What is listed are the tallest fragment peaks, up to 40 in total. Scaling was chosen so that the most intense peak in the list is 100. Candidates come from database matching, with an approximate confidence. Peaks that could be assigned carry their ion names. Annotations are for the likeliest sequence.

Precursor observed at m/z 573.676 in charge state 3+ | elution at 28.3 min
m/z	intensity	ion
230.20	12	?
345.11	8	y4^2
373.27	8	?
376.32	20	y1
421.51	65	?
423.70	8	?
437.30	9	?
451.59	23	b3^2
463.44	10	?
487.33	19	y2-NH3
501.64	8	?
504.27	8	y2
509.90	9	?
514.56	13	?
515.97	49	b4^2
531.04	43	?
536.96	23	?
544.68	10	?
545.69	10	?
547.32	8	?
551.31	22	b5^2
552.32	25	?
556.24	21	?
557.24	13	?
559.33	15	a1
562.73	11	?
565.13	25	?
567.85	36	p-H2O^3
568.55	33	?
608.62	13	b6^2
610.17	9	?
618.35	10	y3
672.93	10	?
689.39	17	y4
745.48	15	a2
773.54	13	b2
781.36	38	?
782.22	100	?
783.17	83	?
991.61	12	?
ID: (+229.16)-K(+229.16)WQEANQK(+229.16) - confident
Calculated monoisotopic mass: 1718.0084 Da
Bond coverage: 6 of 7
From protein: Mitotic spindle assembly checkpoint protein MAD1 (Mad1l1, Q9WTX8)
Protein positions: 200-207
Neutral mass: 1718.006 Da
Order taken from the database: K1-W2

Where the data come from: Species sampled: Mus musculus. Experimental condition: strain: embryonic stem cells; material: cells; extract: CAPTURE2.0 biotin pull-down (biotinylated dCas9 with MIR-targeting sgRNAs). Digestion of the proteins employed trypsin. The instrument in this experiment was Orbitrap Eclipse; ions were fragmented by CID. The fragment scans are low resolution (about ±0.5 m/z).